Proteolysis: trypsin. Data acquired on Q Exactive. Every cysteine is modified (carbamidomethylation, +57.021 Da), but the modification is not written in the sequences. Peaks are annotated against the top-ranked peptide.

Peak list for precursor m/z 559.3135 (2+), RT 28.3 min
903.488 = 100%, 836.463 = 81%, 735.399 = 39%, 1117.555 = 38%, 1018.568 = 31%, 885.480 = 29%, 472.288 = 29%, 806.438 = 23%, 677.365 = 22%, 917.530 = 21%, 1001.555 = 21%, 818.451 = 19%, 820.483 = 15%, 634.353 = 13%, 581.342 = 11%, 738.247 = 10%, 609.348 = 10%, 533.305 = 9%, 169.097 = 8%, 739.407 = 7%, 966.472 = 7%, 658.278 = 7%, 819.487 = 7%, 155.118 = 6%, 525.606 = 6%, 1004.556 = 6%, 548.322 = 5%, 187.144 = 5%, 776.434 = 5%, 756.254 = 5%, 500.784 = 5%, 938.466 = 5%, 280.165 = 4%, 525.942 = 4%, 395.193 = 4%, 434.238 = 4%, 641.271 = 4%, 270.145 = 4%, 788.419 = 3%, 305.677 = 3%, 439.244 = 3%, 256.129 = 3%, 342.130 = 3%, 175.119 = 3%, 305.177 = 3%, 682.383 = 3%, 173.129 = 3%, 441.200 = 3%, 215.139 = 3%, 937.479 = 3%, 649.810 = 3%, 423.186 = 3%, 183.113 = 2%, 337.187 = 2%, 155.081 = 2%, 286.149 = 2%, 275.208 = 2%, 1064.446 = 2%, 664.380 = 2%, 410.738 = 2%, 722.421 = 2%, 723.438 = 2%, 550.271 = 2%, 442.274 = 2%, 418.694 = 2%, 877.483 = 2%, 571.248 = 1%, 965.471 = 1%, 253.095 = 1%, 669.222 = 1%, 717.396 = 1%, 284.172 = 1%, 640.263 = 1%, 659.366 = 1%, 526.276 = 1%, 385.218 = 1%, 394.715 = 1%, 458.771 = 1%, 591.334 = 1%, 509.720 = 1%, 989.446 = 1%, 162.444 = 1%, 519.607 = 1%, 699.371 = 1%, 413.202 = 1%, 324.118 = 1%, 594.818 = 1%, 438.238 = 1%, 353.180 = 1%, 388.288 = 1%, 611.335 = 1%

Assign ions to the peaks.
- 175.119: y1 +R
- 533.305: y5
- 634.353: y6 +T
- 735.399: y7 +T
- 806.438: y8 +A
- 903.488: y9 +P
- 215.139: b2 +LT
- 717.396: y7-H2O
- 788.419: y8-H2O
- 394.715: y8-H2O++
- 885.480: y9-H2O
- 187.144: a2
- 270.145: int(TPA)

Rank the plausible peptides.
LTPATTSSLAR
How sure: 99%
Close rivals: none

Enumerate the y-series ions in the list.
y1, y5, y6, y7, y8 and y9.

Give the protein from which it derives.
LOW QUALITY PROTEIN: microtubule-associated protein 1A-like (LOC113051363, A0A6P6KFF7, Carassius auratus), residues 1700 to 1710.

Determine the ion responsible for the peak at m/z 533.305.
It is y5 at m/z 533.305: the last 5 residues (SSLAR), charge 1+.